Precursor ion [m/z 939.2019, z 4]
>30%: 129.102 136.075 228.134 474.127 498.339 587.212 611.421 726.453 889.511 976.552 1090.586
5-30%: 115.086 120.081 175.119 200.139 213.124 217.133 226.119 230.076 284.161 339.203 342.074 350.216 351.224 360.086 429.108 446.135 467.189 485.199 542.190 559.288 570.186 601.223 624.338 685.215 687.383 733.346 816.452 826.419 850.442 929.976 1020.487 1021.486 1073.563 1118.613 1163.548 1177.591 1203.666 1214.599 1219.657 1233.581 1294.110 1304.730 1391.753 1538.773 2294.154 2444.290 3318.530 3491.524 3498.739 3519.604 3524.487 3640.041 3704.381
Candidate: C[Pyro-carbamidomethyl]TDNLDDPSNADVYKPQLGYISTLNSYDLPILR
Assignment confidence: tentative
Ions assigned: y1 at 175.119, y4 at 498.339, y5 at 611.421, y6 at 726.453, y7 at 889.511, y8 at 976.552, y9 at 1090.586, y10 at 1203.666, y11 at 1304.730, y12 at 1391.753, b3 at 360.086, b4 at 474.127, b5 at 587.212, y9-NH3 at 1073.563, b3-H2O at 342.074, b5-NH3 at 570.186, b6-NH3 at 685.215, a4 at 446.135, int(NL-CO) at 200.139, int(PQ) at 226.119, int(NL) at 228.134, int(DN) at 230.076, int(PQL) at 339.203, int(PSNAD) at 485.199, int(PQLGY) at 559.288, Y immonium at 136.075

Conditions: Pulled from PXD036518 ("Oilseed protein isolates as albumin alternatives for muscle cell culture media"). The sample: organism: Brassica napus; material: rapeseed protein isolate; extract: alkaline extraction, acid precipitation, soluble at pH 7.2, ultrafiltration 3 kDa. The protein sample was treated with trypsin for digestion. Peptides were fragmented with HCD and the spectra were recorded on Orbitrap Exploris 480.